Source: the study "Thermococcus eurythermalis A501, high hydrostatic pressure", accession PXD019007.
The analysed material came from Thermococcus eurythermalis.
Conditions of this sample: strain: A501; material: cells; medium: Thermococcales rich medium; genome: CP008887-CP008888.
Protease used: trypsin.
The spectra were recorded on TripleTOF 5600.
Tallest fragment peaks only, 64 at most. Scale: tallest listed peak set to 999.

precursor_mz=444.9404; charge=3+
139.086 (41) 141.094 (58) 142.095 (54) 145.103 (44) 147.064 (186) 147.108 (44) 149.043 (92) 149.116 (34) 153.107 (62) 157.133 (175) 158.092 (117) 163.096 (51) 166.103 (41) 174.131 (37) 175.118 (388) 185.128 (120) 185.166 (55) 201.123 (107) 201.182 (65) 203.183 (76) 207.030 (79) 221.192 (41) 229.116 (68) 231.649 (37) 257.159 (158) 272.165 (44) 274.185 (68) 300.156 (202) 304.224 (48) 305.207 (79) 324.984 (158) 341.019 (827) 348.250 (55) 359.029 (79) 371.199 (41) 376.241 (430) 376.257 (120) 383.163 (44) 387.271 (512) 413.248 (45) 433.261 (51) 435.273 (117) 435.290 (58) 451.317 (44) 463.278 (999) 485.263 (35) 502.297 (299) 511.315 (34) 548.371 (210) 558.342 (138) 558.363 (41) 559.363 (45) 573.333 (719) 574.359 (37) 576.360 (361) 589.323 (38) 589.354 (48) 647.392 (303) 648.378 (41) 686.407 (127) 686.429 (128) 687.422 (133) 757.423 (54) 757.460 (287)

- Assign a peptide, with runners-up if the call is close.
  [iTRAQ8plex]-ASIALADLVR (prob. 99%)

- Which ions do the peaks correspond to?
    463.278 b2
  573.333 y5
  387.271 y3
  175.118 y1
  576.360 b3
  647.392 b4
  502.297 y4
  757.460 y7
  548.371 a3
  300.156 internal LAD
  157.133 internal IA-CO
  257.159 y2-NH3
  686.429 y6
  185.128 internal IA
  158.092 y1-NH3
  201.123 internal SI
  274.185 y2
  229.116 internal DL
  435.290 a2
  348.250 a1
  558.363 b3-H2O
  485.263 y4-NH3